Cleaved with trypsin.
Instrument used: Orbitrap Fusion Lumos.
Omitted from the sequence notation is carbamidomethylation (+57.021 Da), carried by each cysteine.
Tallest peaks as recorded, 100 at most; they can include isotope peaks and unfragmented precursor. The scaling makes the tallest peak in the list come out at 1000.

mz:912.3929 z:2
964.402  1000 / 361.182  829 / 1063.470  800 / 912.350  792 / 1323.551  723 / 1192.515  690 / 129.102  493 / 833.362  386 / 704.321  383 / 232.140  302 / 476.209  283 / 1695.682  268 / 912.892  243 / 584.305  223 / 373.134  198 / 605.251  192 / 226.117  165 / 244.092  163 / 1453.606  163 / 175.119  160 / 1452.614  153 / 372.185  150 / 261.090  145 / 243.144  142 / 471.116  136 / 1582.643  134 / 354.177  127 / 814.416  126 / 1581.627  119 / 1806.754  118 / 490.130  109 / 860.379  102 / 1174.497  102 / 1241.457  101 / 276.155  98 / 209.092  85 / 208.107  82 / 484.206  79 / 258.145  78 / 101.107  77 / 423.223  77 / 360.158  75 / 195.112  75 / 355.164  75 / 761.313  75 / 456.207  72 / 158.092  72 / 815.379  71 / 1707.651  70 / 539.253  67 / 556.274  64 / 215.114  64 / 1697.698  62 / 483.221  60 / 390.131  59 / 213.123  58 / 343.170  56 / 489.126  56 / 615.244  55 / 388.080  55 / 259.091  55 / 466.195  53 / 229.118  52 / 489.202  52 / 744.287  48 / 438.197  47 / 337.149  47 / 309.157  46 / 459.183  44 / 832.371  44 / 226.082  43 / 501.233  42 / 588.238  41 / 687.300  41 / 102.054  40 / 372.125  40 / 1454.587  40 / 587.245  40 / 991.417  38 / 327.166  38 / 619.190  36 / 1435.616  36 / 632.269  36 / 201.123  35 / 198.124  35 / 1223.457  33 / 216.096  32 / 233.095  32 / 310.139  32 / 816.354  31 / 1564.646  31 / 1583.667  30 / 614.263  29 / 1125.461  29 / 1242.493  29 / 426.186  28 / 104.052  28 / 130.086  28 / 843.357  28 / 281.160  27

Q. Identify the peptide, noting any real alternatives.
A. KNEEMEVMEVEDEGR (0.99)

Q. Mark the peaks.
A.
y1 175.12
y2 232.14
y3 361.18
y4 476.21
y5 605.25
y6 704.32
y7 833.36
y8 964.40
y9 1063.47
y10 1192.52
y11 1323.55
y13 1581.63
y14 1695.68
b2 243.14
b3 372.19
b4 501.23
b5 632.27
b6 761.31
b7 860.38
b8 991.42
y1-NH3 158.09
y2-NH3 215.11
y3-H2O 343.17
y4-NH3 459.18
y5-H2O 587.25
y6-NH3 687.30
y10-H2O 1174.50
b2-NH3 226.12
b3-H2O 354.18
b3-NH3 355.16
b4-H2O 483.22
b4-NH3 484.21
b5-H2O 614.26
b5-NH3 615.24
b6-NH3 744.29
b7-NH3 843.36
a1 101.11
internal EV-CO 201.12
internal NE-CO 216.10
internal NE-H2O 226.08
internal EV 229.12
internal EM-CO 233.10
internal NE 244.09
internal EE 259.09
internal EM 261.09
internal MEV 360.16
internal NEE 373.13
internal EEM 390.13
internal EMEV 489.20
imm. E 102.05
imm. M 104.05
y13 13C 1582.64

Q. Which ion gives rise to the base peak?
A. The identity of the m/z 964.402 peak is y8: the last 8 residues (MEVEDEGR), charge 1+.

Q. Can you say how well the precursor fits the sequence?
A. The expected m/z is 912.3929, making the error 0.0 ppm.

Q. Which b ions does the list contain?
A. b2, b3, b4, b5, b6, b7 and b8.

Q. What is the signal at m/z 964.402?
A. At m/z 964.402: y8, corresponding to the last 8 residues (MEVEDEGR), charge 1+.